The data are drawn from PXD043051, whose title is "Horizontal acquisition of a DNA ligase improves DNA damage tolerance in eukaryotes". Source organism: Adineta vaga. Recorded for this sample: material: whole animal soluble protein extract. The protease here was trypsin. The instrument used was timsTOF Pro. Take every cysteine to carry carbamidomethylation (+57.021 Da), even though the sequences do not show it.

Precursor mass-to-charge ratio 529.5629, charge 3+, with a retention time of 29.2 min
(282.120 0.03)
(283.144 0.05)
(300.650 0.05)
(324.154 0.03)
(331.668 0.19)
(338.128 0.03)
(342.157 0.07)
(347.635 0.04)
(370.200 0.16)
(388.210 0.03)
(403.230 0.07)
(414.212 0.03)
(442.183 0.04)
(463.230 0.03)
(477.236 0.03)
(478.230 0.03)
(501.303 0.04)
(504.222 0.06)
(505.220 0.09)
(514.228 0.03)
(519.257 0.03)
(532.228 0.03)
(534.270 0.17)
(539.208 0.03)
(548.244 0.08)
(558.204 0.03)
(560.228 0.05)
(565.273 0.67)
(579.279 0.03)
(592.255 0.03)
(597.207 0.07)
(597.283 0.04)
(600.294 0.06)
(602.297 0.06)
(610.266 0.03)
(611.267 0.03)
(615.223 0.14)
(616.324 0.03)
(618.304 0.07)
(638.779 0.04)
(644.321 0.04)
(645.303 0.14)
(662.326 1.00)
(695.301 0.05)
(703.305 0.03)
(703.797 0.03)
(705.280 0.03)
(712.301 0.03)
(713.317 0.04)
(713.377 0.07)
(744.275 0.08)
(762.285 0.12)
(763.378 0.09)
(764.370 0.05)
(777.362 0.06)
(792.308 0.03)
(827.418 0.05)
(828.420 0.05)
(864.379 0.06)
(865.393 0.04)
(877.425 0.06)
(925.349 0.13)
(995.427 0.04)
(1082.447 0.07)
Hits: {"YFGHSMSDPGT[Dehydrated]SYR": 0.50, "YFGHSMSDPGTS[Dehydrated]YR": 0.35, "something else": 0.15}
The site of the modification is ambiguous.
What each peak is (best match): {"y5": 565.273, "y5²⁺": 283.144, "y6": 662.326, "y6²⁺": 331.668, "y7": 777.362, "y8": 864.379, "y9": 995.427, "y10": 1082.447, "y11²⁺": 610.266, "y12²⁺": 638.779, "y13²⁺": 712.301, "b4": 505.220, "b5": 592.255, "b8": 925.349, "y5-NH3": 548.244, "y6-H2O": 644.321, "y6-NH3": 645.303, "y13-H2O²⁺": 703.305, "y13-NH3²⁺": 703.797, "b6-H2O": 705.280, "b7-H2O": 792.308, "internal GHS": 282.120, "internal FGH": 342.157}